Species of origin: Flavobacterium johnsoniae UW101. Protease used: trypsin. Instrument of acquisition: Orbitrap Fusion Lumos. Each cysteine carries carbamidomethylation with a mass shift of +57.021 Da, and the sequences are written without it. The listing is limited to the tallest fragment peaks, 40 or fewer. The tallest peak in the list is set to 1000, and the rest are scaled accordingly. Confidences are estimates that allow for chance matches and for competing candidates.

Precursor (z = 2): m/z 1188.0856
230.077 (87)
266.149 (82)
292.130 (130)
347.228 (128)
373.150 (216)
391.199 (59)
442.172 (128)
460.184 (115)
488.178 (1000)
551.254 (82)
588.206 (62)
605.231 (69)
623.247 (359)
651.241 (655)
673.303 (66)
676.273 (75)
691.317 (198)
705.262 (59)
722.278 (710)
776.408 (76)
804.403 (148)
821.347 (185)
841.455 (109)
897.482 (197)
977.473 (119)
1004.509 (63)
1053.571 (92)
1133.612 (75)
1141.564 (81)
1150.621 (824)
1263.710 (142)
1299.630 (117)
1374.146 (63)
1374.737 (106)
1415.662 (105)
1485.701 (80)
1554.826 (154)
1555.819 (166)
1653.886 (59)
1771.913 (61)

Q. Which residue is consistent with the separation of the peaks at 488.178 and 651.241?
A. The gap equals 163.063 and corresponds to tyrosine (Y), which has a residue mass of 163.063.

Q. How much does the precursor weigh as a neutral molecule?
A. The calculation (m/z − 1.00728) × 2 returns 2374.157 Da.

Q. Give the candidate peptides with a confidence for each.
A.
1. [-17.0265]-QFNDYAVYQLPGVHNADITVK, probability 99%

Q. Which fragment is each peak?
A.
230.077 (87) [internal ND]
266.149 (82) [?]
292.130 (130) [internal YQ]
347.228 (128) [y3+]
373.150 (216) [b3+]
391.199 (59) [internal VYQ]
442.172 (128) [?]
460.184 (115) [a4+]
488.178 (1000) [b4+]
551.254 (82) [?]
588.206 (62) [?]
605.231 (69) [?]
623.247 (359) [a5+]
651.241 (655) [b5+]
673.303 (66) [?]
676.273 (75) [?]
691.317 (198) [?]
705.262 (59) [?]
722.278 (710) [b6+]
776.408 (76) [?]
804.403 (148) [?]
821.347 (185) [b7+]
841.455 (109) [?]
897.482 (197) [y8+]
977.473 (119) [?]
1004.509 (63) [?]
1053.571 (92) [y10+]
1133.612 (75) [?]
1141.564 (81) [?]
1150.621 (824) [y11+]
1263.710 (142) [y12+]
1299.630 (117) [?]
1374.146 (63) [?]
1374.737 (106) [y13-NH3+]
1415.662 (105) [?]
1485.701 (80) [?]
1554.826 (154) [y14+]
1555.819 (166) [y14+ M+1]
1653.886 (59) [y15+]
1771.913 (61) [?]

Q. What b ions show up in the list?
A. b3, b4, b5, b6 and b7.

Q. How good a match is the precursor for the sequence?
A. Calc. m/z 1188.0870, error -1.1 ppm.

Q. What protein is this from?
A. YD repeat protein (Fjoh_0606, A5FMC0), residues 140 to 160.